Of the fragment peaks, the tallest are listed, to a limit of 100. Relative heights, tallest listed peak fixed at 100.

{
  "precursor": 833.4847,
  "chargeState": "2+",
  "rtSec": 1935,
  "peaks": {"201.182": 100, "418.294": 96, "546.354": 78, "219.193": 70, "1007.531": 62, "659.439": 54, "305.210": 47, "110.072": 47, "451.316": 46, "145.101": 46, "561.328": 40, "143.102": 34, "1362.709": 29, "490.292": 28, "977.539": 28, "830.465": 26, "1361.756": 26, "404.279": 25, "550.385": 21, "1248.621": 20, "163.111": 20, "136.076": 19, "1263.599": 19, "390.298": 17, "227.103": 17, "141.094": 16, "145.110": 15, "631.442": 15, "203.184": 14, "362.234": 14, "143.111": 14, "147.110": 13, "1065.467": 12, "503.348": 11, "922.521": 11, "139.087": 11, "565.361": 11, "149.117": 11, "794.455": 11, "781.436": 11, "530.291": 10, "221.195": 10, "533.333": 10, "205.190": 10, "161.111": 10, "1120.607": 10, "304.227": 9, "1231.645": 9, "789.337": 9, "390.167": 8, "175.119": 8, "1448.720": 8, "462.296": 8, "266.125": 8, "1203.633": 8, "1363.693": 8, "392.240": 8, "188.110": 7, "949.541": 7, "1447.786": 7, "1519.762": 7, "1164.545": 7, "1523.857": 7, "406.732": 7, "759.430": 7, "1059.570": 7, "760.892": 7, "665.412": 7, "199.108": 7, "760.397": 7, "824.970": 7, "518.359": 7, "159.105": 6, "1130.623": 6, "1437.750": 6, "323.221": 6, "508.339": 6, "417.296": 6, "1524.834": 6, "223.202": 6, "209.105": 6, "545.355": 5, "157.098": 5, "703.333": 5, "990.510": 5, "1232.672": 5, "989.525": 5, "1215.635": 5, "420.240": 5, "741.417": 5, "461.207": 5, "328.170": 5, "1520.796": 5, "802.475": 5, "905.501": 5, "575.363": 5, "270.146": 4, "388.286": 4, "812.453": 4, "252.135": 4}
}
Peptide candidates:
#1 (itraq8)-IQIPESENK(itraq8)	fairly confident, 95%
PTMs: an iTRAQ 8-plex tag on the N-terminus and an iTRAQ 8-plex tag on K9
Formula: C59[13C]14H124N18[15N]2O23
Precursor mass error: -0.6 ppm
Bond coverage: 6 of 8
From protein: Uncharacterized protein (C7M84_008716, A0A3R7SSC6)
Precursor neutral mass: 1664.955 Da
Explained peaks: cleaved tag = 305.21 | a(1) = 390.30 | b(1) = 418.29 | y(1) = 451.32 | a(2) = 518.36 | b(2) = 546.35 | y(2) = 565.36 | a(3) = 631.44 | b(3) = 659.44 | y(4) = 781.44 | prec-NH3++ = 824.97 | y(6)-H2O = 989.53 | y(6)-NH3 = 990.51 | y(6) = 1007.53 | y(7) = 1120.61 | y(8)-NH3 = 1231.65
Probably mixed in: (itraq8)-GQAPTAFPEYAHQEDVK(itraq8) (3+, m/z 832.77): b(2) = 490.29 | y(2) = 550.39 | b(3) = 561.33 | y(3) = 665.41 | b(5) = 759.43 | y(4) = 794.46 | b(6) = 830.47 | b(7) = 977.54 | y(6) = 1059.57 | b(9) = 1203.63 | y(10) = 1519.76

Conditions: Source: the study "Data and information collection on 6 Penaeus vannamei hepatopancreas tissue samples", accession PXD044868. This sample is of Penaeus vannamei origin. Recorded for this sample: material: hepatopancreas; treatment: white spot syndrome virus infection; time: 12 h post infection. Digestion enzyme: trypsin. For these measurements the instrument was Q Exactive HF.